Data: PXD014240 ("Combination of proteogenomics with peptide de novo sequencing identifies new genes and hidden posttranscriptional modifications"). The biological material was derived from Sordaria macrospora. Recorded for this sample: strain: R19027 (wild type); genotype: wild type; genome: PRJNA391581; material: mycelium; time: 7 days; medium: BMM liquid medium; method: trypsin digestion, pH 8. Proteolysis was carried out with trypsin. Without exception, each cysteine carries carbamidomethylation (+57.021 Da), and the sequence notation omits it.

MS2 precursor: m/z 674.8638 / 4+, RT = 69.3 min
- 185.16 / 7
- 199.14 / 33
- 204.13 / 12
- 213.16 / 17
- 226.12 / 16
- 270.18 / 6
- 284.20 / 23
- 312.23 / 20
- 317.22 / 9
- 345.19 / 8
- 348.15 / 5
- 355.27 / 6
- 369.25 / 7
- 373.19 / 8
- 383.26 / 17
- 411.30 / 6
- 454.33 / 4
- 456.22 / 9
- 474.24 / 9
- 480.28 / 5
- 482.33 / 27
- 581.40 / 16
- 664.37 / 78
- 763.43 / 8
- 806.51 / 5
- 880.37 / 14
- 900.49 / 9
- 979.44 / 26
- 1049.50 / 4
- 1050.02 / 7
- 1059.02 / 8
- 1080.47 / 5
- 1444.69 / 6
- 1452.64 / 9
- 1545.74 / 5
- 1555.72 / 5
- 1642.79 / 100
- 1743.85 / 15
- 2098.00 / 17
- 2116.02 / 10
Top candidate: VVLVAVPGAFTPTCQQQHVPSYLGK - very high, 99%
Modified residues: only the fixed ones | Chemical formula: C123H194N32O34S | Theoretical neutral mass: 2695.4156 Da | Backbone bonds with an ion: 16 of 24 | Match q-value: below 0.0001 | Species: Sordaria macrospora | Observed mass: 2695.426 Da | Order not shown by the fragments: P7-A9, C14-Q17, P20-S21, G24-K25
Interpreted peaks:
| m/z | ion |
|---|---|
| 1642.79 | y14 |
| 664.37 | y6 |
| 199.14 | b2 |
| 482.33 | b5 |
| 284.20 | LVA internal |
| 312.23 | b3 |
| 383.26 | VLVA internal |
| 2098.00 | y19-H2O |
| 213.16 | VL internal |
| 226.12 | PGA internal |
| 581.40 | b6 |
| 1743.85 | y15 |
| 204.13 | y2 |
| 2116.02 | y19 |
| 474.24 | PGAFT internal |
| 900.49 | y8 |
| 317.22 | y3 |
| 763.43 | y7 |
| 373.19 | PGAF internal |
| 270.18 | VAV internal |
| 1444.69 | y12 |
| 411.30 | b4 |
| 480.28 | y4 |
| 348.15 | PSY internal |
| 806.51 | b9 |
| 1545.74 | y13 |
| 1049.50 | y19-H2O²⁺ |
| 454.33 | a5 |